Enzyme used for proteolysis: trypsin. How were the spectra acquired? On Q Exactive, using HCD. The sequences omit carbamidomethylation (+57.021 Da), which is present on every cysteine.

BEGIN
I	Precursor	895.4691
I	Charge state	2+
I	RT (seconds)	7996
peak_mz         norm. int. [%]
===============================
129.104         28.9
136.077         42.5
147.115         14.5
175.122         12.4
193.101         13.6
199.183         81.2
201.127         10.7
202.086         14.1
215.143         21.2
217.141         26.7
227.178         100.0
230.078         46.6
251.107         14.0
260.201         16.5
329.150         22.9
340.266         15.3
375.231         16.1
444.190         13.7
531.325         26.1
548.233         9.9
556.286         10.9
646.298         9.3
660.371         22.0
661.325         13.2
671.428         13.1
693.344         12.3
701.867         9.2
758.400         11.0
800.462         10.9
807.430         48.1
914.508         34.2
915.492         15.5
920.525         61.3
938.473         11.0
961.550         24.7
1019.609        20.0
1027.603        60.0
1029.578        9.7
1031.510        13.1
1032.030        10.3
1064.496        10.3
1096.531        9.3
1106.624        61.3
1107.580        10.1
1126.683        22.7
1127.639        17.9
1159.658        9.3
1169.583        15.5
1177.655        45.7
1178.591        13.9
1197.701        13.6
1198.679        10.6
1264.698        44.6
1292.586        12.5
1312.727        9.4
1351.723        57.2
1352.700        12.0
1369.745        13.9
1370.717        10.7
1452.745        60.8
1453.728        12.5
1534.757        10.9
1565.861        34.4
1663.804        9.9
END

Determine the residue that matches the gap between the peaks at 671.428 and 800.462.
That is a gap of 129.034, so it matches glutamate (E) (residue mass 129.043).

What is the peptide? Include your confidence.
  GFDTGDAVLNEAAQILR - 0.99

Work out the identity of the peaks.
175.122 y1 +R, 671.428 y6, 800.462 y7 +E, 914.508 y8 +N, 1027.603 y9 +L, 1197.701 y11 +AV, 1312.727 y12 +D, 1369.745 y13 +G, 1351.723 y13-H2O, 1352.700 y13-NH3

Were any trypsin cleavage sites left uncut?
None were missed.

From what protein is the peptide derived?
RNA transcription, translation and transport factor protein (RTRAF, Q9Y224), residues 189 to 205.

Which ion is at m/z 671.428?
The peak at m/z 671.428 belongs to y6, i.e. the last 6 residues (AAQILR), charge 1+.